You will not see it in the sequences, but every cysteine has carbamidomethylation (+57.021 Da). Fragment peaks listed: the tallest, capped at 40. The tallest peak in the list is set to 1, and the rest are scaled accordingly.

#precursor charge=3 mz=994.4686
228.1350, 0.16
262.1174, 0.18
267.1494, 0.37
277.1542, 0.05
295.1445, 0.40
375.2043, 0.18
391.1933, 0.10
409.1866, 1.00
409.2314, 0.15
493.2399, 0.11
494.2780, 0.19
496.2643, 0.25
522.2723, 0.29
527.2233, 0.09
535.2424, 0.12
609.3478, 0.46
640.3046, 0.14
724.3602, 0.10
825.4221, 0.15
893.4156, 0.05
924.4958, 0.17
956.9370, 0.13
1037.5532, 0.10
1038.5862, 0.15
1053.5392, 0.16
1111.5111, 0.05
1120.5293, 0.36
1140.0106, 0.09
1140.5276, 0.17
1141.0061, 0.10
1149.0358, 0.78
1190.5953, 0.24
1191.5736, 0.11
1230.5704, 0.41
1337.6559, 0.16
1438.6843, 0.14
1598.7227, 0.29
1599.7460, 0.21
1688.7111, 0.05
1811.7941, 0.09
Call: FFNLYGPTETNVCTFHEVTDISPHR
Match probability: 0.99
Also possible: none
Mods: only the fixed ones; Formula: C134H193N35O41S; Theoretical neutral mass: 2980.3814 Da; Protein: Amino acid adenyltransferase (MXAN_4305, Q1D4E3); Measured neutral mass: 2980.384 Da; Order not fixed by the main ion series: P7-V12, C13-T14, T19-D20, P23-R25
Fragment assignments: 409.2314 (y3), 496.2643 (y4), 609.3478 (y5), 825.4221 (y7), 924.4958 (y8), 1053.5392 (y9), 1190.5953 (y10), 1337.6559 (y11), 1598.7227 (y13), 1120.5293 (y19^2+), 1149.0358 (y20^2+), 1230.5704 (y21^2+), 295.1445 (b2), 409.1866 (b3), 522.2723 (b4), 1111.5111 (y19-H2O^2+), 1140.5276 (y20-NH3^2+), 267.1494 (a2), 494.2780 (a4), 228.1350 (int NL), 262.1174 (int FN), 277.1542 (int LY), 375.2043 (int FNL)

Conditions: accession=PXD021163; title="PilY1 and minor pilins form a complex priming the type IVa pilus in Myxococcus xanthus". The sample was obtained from Myxococcus xanthus DK 1622. Conditions of this sample: strain: DK1622 derivative. Cleaved with trypsin. Measured on Q Exactive.